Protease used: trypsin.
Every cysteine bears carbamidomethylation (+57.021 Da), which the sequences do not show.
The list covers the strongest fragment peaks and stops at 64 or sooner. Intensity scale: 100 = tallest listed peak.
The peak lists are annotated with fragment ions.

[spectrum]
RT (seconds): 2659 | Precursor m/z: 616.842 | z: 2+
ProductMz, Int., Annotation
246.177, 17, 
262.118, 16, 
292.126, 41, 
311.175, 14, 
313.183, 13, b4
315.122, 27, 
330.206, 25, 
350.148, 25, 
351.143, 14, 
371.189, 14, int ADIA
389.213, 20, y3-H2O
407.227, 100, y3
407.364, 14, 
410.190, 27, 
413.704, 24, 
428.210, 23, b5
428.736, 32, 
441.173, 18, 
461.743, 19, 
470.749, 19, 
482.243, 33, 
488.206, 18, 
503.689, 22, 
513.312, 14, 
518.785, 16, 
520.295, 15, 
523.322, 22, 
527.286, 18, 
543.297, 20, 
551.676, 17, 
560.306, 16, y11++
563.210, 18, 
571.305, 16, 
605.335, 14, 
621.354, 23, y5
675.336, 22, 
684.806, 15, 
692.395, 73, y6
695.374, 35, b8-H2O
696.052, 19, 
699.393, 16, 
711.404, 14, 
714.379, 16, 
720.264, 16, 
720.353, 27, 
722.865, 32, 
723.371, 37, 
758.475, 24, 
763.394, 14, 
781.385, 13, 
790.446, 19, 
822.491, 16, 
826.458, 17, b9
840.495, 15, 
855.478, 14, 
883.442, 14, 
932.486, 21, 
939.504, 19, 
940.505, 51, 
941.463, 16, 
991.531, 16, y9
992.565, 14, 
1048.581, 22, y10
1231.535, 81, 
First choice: LAGADIATIPYK [confident]
Calculated monoisotopic mass: 1231.6812 Da
Share of listed intensity explained: 25%
Cleavages seen: 8 of 11
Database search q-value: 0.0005
Termini: one end was not made by the enzyme